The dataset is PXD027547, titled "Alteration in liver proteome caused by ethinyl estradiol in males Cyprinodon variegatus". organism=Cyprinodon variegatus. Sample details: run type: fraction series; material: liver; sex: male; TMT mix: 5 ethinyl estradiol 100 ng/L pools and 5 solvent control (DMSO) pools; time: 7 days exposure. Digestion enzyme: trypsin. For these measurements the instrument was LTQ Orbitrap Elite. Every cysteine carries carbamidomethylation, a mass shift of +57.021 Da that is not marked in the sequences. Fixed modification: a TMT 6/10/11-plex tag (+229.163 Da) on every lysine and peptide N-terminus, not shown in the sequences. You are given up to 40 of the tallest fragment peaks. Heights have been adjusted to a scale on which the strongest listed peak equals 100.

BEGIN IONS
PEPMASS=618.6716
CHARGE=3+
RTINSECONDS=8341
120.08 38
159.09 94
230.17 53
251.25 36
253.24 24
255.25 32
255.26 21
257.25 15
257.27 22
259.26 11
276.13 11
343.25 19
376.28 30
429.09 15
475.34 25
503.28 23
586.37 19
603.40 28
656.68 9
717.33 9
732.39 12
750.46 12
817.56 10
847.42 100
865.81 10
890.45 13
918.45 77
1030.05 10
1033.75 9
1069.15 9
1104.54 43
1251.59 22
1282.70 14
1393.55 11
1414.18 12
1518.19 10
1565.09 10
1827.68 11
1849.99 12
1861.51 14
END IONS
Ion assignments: 376.28 [y1], 475.34 [y2], 603.40 [y3], 750.46 [y4], 343.25 [b1], 503.28 [b2], 732.39 [b4], 847.42 [b5], 918.45 [b6], 1104.54 [b7], 1251.59 [b8], 586.37 [y3-NH3], 890.45 [a6], 276.13 [int(FQ)], 120.08 [immonium F], 159.09 [immonium W], 230.17 [intact tag]
Suggested sequence: LCTQDAWFQVK
Assignment confidence: very strong, 99%
Modifications: only the fixed ones
Molecular formula: C79[13C]8H134N18[15N]2O22S
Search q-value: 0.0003
Protein: Delta(3,5)-Delta(2,4)-dienoyl-CoA isomerase, mitochondrial (A0A3Q2EFD2)
Position in protein: 168-178
Organism: Cyprinodon variegatus
Order taken from the database: T3-Q4